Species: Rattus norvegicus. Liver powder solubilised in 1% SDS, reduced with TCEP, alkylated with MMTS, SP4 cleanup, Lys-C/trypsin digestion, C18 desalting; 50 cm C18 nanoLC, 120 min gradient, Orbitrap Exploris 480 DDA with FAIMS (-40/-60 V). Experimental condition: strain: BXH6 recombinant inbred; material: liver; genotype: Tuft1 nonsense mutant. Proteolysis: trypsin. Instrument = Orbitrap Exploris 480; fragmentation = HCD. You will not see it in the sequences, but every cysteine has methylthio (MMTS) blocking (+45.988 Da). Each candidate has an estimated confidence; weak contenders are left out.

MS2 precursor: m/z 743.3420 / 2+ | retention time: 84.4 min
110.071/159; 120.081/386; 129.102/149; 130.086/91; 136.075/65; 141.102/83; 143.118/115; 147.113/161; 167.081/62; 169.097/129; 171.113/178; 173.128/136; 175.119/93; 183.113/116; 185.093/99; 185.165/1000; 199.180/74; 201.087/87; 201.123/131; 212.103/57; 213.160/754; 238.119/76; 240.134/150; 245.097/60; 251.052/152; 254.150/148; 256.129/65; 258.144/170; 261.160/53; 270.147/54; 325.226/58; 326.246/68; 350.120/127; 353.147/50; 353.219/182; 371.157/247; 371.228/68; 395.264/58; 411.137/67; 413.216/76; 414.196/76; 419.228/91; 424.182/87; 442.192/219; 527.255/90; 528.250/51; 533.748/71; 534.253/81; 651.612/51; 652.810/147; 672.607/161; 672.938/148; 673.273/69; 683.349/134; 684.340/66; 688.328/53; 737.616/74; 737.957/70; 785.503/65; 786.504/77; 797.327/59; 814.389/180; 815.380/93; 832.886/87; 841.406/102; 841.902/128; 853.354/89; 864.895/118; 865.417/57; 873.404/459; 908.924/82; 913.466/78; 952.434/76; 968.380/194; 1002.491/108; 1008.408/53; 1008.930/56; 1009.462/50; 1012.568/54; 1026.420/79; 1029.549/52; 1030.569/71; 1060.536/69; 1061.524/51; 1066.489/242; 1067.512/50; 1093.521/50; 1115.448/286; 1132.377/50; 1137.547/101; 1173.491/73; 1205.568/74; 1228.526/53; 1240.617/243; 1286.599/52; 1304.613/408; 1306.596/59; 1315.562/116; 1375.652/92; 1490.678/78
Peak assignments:
* 147.113 = y1
* 411.137 = y3
* 853.354 = y7
* 968.380 = y8
* 1115.448 = y9
* 1228.526 = y10
* 1315.562 = y11
* 171.113 = b2
* 258.144 = b3
* 371.228 = b4
* 129.102 = y1-18
* 130.086 = y1-17
* 240.134 = b3-18
* 353.219 = b4-18
* 143.118 = a2
* 120.081 = immonium F
Best candidate: VASLFDSNQICDK (99%)
Precursor error: +3.7 ppm
Backbone bonds with an ion: 7 of 12
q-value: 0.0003
Taxon: Rattus norvegicus
Observed mass: 1484.669 Da
Order taken from the database: V1-A2, S7-I10, C11-D12